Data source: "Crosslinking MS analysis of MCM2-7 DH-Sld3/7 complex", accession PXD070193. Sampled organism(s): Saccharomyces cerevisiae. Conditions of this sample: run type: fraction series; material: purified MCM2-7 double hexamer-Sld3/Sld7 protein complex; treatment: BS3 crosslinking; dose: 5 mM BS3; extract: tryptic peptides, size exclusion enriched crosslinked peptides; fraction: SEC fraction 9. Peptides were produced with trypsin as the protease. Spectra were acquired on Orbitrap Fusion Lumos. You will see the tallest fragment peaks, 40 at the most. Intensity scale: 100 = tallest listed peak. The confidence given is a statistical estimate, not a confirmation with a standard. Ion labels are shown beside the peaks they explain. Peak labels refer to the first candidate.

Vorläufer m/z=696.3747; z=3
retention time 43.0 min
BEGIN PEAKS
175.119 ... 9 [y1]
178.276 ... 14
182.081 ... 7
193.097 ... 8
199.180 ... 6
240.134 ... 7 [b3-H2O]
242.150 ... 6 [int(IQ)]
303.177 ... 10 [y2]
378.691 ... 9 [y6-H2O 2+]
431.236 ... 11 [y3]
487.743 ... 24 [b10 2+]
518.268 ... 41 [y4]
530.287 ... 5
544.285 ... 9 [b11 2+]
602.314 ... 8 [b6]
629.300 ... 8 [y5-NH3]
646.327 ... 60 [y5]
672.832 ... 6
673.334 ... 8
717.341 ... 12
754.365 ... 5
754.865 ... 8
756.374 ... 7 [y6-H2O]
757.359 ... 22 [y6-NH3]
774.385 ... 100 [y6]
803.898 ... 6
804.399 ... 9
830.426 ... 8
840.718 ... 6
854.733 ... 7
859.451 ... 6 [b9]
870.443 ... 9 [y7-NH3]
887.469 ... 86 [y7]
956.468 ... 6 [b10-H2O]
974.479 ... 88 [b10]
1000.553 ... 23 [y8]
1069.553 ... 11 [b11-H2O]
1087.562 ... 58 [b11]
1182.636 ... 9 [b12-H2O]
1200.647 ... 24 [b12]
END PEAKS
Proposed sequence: ASVSKEGSIDIIIQQSQQR - 0.99
Mods: none; Elemental formula: C87H151N27O32; Intensity explained: 85%; Bond coverage: 11 of 18; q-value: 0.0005; Protein match: Mitochondrial morphogenesis protein SLD7 (SLD7, Q08457); Organism: Saccharomyces cerevisiae; Precursor neutral mass: 2086.102 Da; Order taken from the database: A1-E6, G7-I9